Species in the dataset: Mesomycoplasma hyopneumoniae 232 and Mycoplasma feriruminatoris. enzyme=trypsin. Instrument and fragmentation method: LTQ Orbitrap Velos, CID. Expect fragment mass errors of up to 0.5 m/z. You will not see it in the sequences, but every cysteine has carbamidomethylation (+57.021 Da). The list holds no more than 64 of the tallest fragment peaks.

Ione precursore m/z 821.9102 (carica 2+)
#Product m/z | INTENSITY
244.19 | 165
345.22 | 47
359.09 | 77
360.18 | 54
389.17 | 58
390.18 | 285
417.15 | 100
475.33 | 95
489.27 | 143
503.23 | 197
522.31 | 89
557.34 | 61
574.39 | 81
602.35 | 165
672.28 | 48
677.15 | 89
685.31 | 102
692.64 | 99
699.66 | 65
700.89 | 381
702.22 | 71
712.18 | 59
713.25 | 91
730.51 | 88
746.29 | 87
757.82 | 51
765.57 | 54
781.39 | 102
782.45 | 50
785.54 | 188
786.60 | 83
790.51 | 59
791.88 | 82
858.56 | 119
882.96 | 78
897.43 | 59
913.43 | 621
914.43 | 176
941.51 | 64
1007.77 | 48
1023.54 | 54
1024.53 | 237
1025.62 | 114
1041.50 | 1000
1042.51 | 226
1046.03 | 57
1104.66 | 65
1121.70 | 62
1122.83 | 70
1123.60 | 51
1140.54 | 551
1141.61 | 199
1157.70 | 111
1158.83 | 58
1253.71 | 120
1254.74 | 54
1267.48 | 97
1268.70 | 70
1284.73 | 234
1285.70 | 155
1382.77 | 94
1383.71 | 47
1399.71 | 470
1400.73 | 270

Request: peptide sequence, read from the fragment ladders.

The precursor at m/z 821.9102, charge 2+, has a neutral mass of 1641.806 Da.

Stepping through the y ions from the C-terminus, beginning from water plus a proton (19.018):
y2 244.19: +225.17 = a gap that may be K/Q + P (this step gives no order)
y3 359.09: +114.90 = D
y4 522.31: +163.22 = Y
y5 685.31: +163.00 = Y
y7 913.43: +228.12 = a gap that may be D + L/I, or E + V, or M + P, or N + N (this step gives no order)
y8 1041.50: +128.07 = K/Q
y9 1140.54: +99.04 = V
y10 1253.71: +113.17 = L/I
y11 1400.73: +147.02 = F
Subtract the last y ion from the whole peptide (MH+): 242.08 = a gap that may be E + L/I, or K/Q + N (this step gives no order)

Take a proton (1.007) as the start and read the b series from the N-terminus:
b? 390.18: +389.17 = a stretch that the mass alone does not identify
b? 503.23: +113.05 = L/I
b? 602.35: +99.12 = V
b? 730.51: +128.16 = K/Q
b? 1121.70: +391.19 = a stretch that the mass alone does not identify
b? 1284.73: +163.03 = Y
b? 1399.71: +114.98 = D
The last b ion falls 225.09 short of MH+ minus water, which corresponds to a gap that may be K/Q + P (this step gives no order)

So far the sequence reads [242.08 Da]FLV(K/Q)[228.12 Da]YYD[225.17 Da], with masses in place of the unread parts. Each L may be isoleucine.

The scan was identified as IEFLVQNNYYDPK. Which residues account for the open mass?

IE weighs 242.127, for the gap of 242.08.
NN weighs 228.086, for the gap of 228.12.
PK weighs 225.148, for the gap of 225.17.
Whole peptide: calculated 1641.804 Da, measured 1641.806.

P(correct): 99%
Annotation: y8 at 1041.50, y7 at 913.43, y9 at 1140.54, b11 at 1399.71, y11^2 at 700.89, b3 at 390.18, y11 at 1400.73, y8-17 at 1024.53, b10 at 1284.73, y8 iso1 at 1042.51, y9 iso1 at 1141.61, b4 at 503.23, y7 iso1 at 914.43, y2 at 244.19, b5 at 602.35, b10 iso1 at 1285.70, y10 at 1253.71, y8-17 iso1 at 1025.62, y5 at 685.31, y6-18 at 781.39, a4 at 475.33, y11-18 or b11-17 at 1382.77, y4 at 522.31, b6 at 730.51, a5 at 574.39, y3 at 359.09, b9-17 at 1104.66, b8-17 at 941.51, b9 at 1121.70, y10 iso1 at 1254.74, y8-18 at 1023.54, y12^2 at 765.57